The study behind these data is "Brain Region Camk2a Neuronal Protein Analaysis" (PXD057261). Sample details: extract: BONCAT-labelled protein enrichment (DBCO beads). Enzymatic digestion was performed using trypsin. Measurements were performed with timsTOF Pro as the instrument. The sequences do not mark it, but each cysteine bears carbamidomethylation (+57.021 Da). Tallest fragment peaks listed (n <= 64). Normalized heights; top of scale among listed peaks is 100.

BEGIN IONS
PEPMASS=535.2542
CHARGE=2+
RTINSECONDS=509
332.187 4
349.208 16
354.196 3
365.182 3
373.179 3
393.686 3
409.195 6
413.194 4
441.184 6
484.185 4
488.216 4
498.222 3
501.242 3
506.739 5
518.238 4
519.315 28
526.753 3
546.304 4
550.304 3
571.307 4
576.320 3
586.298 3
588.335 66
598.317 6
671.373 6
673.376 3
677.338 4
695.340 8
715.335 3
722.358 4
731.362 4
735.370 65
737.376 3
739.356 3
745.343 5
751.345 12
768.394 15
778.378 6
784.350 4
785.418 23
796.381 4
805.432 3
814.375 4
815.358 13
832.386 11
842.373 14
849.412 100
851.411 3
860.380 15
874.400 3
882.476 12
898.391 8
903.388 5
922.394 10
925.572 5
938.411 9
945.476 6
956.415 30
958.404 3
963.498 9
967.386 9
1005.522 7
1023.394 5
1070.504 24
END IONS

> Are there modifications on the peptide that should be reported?
Yes. To report: dioxidation on M3.

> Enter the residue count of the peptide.
Length: 9 residues.

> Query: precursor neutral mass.
Applying (m/z − 1.00728) × 2 yields 1068.494 Da.

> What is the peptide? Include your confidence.
INM[Dioxidation]CGLTTK, 0.90

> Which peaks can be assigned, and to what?
y3 349.208
y5 519.315
y7 842.373
y8 956.415
y3-NH3 332.187
y8-H2O 938.411